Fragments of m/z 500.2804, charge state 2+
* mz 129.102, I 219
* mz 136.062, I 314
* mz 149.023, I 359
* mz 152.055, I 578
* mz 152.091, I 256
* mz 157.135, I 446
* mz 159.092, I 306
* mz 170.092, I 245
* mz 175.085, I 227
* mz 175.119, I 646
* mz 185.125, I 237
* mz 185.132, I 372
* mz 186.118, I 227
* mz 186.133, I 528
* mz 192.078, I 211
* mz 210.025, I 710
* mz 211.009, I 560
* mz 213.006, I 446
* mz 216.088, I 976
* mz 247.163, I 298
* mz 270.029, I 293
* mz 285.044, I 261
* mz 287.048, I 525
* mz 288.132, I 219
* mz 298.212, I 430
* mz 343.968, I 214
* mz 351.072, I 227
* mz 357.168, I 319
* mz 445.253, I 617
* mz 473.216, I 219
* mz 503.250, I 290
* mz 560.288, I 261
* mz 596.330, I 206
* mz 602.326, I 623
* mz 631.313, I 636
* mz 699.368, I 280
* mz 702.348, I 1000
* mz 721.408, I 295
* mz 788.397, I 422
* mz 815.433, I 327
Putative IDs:
1. ALLAADQAAR (prob. 0.99)
Molecular formula: C42H74N14O14 | Theoretical neutral mass: 998.5509 Da | Error: -4.6 ppm | Bond coverage: 6 of 9 | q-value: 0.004 | Species: Chlamydomonas reinhardtii | Observed mass: 998.546 Da
Peak annotations:
157.135 a2
175.119 y1
185.132 b2
298.212 b3
445.253 y4
560.288 y5
631.313 y6
702.348 y7
815.433 y8

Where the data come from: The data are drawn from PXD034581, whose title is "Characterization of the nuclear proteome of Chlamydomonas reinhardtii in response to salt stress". The specimen is from Chlamydomonas reinhardtii. Conditions of this sample: strain: CC-503 cw92 mt+; material: cells; extract: nuclear proteins; medium: TAP medium; time: 24 h. Protein digestion was performed with trypsin. The instrument in this experiment was maXis.